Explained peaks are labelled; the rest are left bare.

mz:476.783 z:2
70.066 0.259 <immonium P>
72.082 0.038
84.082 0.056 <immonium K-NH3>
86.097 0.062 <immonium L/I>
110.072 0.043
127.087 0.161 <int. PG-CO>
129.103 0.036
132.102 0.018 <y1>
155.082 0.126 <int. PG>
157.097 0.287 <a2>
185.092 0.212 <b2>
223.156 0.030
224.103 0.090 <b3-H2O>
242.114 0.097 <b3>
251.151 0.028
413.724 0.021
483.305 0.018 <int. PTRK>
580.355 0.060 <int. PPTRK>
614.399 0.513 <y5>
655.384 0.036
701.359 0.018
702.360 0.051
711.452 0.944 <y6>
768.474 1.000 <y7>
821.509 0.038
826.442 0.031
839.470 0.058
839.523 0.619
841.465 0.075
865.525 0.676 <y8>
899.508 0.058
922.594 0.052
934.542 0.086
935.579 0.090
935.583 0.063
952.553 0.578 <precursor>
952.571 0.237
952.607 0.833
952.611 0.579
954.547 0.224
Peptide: SPGPPTRKL - 0.99
Modified residues: none
Cleavages seen: 5 of 8
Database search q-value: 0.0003
Order taken from the database: P5-K8

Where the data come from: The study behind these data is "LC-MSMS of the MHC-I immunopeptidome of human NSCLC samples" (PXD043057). Sample: Homo sapiens. Recorded for this sample: material: lung tumor tissue; clinical group: non-small cell lung carcinoma; extract: MHC class I immunoprecipitation (W6/32), eluted peptides. The peptides were not produced by a protease digestion step. For these measurements the instrument was orbitrap.